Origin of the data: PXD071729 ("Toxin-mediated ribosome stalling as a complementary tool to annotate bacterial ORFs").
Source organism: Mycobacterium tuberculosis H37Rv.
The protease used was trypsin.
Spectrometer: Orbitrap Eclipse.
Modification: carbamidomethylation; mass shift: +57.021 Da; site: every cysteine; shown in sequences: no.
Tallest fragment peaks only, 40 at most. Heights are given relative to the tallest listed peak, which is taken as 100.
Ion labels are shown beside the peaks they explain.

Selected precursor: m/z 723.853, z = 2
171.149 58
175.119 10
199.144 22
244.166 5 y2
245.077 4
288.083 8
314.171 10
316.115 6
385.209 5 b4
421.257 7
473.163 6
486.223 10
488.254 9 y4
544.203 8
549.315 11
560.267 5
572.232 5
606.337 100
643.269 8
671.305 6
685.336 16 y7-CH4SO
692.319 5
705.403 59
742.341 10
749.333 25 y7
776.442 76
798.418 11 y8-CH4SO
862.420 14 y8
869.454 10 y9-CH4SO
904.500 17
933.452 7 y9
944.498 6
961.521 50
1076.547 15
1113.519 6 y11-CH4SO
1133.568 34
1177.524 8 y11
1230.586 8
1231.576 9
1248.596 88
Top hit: VGIDEALGGM(ox)PM(ox)PK, high
Calculated monoisotopic mass: 1445.6894 Da; Intensity explained: 15%; Backbone bonds with an ion: 7 of 13; Taxon: Mycobacterium tuberculosis; Precursor neutral mass: 1445.691 Da
Probably mixed in: VVDGDGQAVGGAFVR/2 at m/z 723.87, with 175.119 [y1] | 199.144 [b2] | 314.171 [b3] | 421.257 [y3] | 486.223 [b5] | 549.315 [y5] | 606.337 [y6] | 671.305 [b7] | 705.403 [y7] | 742.341 [b8] | 776.442 [y8] | 904.500 [y9] | 961.521 [y10] | 1076.547 [y11] | 1133.568 [y12] | 1248.596 [y13]